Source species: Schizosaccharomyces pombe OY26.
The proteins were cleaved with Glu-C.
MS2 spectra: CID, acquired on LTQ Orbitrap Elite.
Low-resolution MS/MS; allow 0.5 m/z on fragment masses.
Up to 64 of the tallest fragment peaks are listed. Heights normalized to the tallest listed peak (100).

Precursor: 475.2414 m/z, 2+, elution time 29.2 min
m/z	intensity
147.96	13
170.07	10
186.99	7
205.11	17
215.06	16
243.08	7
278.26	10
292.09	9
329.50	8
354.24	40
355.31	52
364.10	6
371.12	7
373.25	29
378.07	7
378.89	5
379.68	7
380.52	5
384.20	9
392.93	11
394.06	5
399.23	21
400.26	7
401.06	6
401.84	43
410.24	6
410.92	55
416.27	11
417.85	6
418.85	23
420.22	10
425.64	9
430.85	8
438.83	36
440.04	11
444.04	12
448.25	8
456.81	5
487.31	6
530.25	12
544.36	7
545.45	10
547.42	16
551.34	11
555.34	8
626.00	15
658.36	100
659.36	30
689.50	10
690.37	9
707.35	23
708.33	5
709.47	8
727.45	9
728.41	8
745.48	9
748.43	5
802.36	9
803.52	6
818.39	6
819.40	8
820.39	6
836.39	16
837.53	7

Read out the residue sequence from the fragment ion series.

Neutral precursor mass: 948.468 Da, from m/z 475.2414 at charge 2+.

For the y series, read from the C-terminus and start from water plus a proton (19.018):
y1 147.96: +128.94 = E
y2 205.11: +57.15 = G
y3 292.09: +86.98 = S
y4 420.22: +128.13 = K/Q
y5 551.34: +131.12 = M
y6 707.35: +156.01 = R
y7 836.39: +129.04 = E
Beyond the last y ion, up to the whole peptide (MH+): 113.09 = L/I

b ladder from the N-terminus, baseline proton = 1.007:
b2 243.08: +242.07 = possibly E + L/I, or K/Q + N (order not shown)
b3 399.23: +156.15 = R
b4 530.25: +131.02 = M
b5 658.36: +128.11 = K/Q
b6 745.48: +87.12 = S
b7 802.36: +56.88 = G
Subtracting water and the last b ion from MH+: 129.10 = E

The spectrum is assigned to IERMKSGE, calculated mass 948.470 Da. Caveat: nothing in these steps tells L from I or K from Q.

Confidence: high, 99%
Fragment annotation: 658.36 is b5, 401.84 is b7++, 354.24 is y6++, 659.36 is b5 isotope, 373.25 is b6++, 707.35 is y6, 418.85 is y7++, 399.23 is b3, 205.11 is y2, 836.39 is y7, 215.06 is a2, 147.96 is y1, 530.25 is b4, 551.34 is y5, 420.22 is y4, 745.48 is b6, 727.45 is b6-H2O, 292.09 is y3, 802.36 is b7, 819.40 is y7-NH3, 837.53 is y7 isotope, 243.08 is b2, 186.99 is y2-H2O, 400.26 is b3 isotope, 818.39 is y7-H2O, 708.33 is y6 isotope